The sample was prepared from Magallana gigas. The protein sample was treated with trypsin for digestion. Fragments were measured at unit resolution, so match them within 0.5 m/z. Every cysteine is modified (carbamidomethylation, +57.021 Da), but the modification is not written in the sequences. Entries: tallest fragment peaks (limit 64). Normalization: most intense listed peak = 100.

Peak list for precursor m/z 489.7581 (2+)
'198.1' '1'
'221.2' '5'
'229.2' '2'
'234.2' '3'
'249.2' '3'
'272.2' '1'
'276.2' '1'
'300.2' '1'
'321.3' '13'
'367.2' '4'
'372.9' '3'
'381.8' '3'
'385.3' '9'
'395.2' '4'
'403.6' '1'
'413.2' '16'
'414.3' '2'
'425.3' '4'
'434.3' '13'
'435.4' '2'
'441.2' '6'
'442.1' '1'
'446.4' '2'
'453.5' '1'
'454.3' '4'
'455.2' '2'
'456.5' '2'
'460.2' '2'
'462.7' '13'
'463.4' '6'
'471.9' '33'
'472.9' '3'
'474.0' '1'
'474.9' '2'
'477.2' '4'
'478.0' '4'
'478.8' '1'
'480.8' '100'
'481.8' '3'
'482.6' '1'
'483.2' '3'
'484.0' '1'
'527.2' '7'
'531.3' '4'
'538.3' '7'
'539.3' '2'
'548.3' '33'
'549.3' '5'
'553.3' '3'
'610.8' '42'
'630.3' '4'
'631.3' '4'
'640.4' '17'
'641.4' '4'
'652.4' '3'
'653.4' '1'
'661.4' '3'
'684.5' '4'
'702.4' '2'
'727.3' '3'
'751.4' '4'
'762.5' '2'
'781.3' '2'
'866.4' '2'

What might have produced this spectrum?
ESTINLSSK
P(correct): 99%
Alternatives: -

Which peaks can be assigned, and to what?
234.2: y2
321.3: y3
381.8: y7^2+
413.2: b4-18
414.3: b4-18 M+1
425.3: y8^2+
434.3: y4
435.4: y4 M+1
480.8: p-18^2+
527.2: b5-18
531.3: y5-17
548.3: y5
549.3: y5 M+1
640.4: b6-18
661.4: y6
727.3: b7-18
762.5: y7

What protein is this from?
Lysosome-associated membrane glycoprotein 5 (A0A8W8IS84), residues 430 to 438; the same sequence is also encoded elsewhere (other genes: 3).

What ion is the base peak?
The ion at m/z 480.8 is p-18^2+, corresponding to the whole peptide after loss of water.

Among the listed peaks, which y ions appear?
y2, y3, y4, y5, y6, y7 and y8.